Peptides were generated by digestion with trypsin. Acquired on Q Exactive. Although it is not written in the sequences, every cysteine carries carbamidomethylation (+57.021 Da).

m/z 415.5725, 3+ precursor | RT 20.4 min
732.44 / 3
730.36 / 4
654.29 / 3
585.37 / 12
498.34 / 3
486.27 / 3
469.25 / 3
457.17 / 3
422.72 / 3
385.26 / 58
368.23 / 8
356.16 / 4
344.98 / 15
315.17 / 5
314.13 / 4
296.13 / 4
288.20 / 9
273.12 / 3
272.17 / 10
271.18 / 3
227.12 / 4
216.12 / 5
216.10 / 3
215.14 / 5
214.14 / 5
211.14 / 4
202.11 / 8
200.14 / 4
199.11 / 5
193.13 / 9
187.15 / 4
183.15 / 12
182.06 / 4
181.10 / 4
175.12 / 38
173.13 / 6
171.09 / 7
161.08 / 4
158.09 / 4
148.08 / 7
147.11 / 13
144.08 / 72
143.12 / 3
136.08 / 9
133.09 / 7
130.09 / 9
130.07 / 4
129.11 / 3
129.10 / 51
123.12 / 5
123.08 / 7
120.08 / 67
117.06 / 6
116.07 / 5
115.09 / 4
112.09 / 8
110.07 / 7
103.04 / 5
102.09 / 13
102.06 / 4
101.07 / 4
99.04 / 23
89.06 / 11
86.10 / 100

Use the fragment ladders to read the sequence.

The precursor's neutral mass is 1243.696 Da, given m/z 415.5725 and charge 3+.

y series, C-terminal residue first, counted from water plus a proton (19.018):
y1 175.12: +156.10 = R
y2 288.20: +113.08 = L/I
y3 385.26: +97.06 = P
y4 498.34: +113.08 = L/I
y5 585.37: +87.03 = S
y6 732.44: +147.07 = F
Last y ion to whole peptide (MH+): 512.26 = unidentified residues

b series, read from the N-terminus, beginning at a proton (1.007):
b2 200.14: +199.13 = perhaps A + K (order unknown)
b3 315.17: +115.03 = D

Given the precursor mass, the b ion at 315.17 and the y ion at 732.44 break bonds that are 198.10 apart: perhaps P + T (order unknown)

Together the steps give [199.13]D[198.10]FSLPLR, with each open stretch written as its mass. Leu and Ile weigh the same, so both are written L.

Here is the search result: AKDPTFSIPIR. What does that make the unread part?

199.13: AK, 199.132 by calculation
198.10: PT, 198.100 by calculation
The peptide's calculated mass is 1243.692 Da.

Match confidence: near certain, 99%
Labelled peaks:
mz,ion
175.12,y1
288.20,y2
385.26,y3
193.13,y3^2+
498.34,y4
585.37,y5
732.44,y6
200.14,b2
315.17,b3
158.09,y1-NH3
271.18,y2-NH3
368.23,y3-NH3
181.10,int(PT-H2O)
183.15,int(IP-CO)
199.11,int(PT)
211.14,int(IP)
296.13,int(DPT-H2O)
314.13,int(DPT)
86.10,immonium L/I
112.09,immonium R-NH3
120.08,immonium F
129.11,immonium R